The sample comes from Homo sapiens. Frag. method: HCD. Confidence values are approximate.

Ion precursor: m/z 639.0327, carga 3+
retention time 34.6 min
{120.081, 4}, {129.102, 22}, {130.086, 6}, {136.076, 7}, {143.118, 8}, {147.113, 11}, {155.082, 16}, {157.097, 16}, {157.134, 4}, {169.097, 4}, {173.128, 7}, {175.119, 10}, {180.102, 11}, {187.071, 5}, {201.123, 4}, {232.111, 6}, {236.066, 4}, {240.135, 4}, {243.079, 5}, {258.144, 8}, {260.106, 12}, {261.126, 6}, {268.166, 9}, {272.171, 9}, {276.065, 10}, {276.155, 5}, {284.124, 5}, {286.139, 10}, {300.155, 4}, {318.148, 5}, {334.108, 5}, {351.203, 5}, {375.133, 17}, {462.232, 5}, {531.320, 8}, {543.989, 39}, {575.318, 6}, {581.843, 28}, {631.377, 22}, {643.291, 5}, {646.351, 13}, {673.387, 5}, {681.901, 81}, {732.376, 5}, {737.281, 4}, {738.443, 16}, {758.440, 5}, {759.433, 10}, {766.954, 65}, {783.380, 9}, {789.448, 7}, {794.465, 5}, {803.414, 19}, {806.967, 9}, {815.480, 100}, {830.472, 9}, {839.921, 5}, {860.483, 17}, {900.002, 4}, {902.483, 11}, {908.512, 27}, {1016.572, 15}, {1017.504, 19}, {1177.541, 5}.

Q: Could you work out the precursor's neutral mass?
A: 1914.076 Da; that is (m/z − 1.00728) times 3.

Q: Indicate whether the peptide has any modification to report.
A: Nope.

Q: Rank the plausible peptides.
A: VGEPGITVTHLAVNRVPR
Probability correct: 99%

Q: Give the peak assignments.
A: 175.119 = y(1), 272.171 = y(2), 531.320 = y(9)(2+), 581.843 = y(10)(2+), 631.377 = y(11)(2+), 681.901 = y(12)(2+), 738.443 = y(13)(2+), 766.954 = y(14)(2+), 815.480 = y(15)(2+), 543.989 = y(15)(3+), 908.512 = y(17)(2+), 157.097 = b(2), 286.139 = b(3), 794.465 = y(7)-17, 673.387 = y(12)-17(2+), 758.440 = y(14)-17(2+), 806.967 = y(15)-17(2+), 900.002 = y(17)-17(2+), 129.102 = a(2), 258.144 = a(3), 155.082 = internal PG, 173.128 = internal TV-28, 187.071 = internal GE, 201.123 = internal TV, 268.166 = internal PGI, 284.124 = internal GEP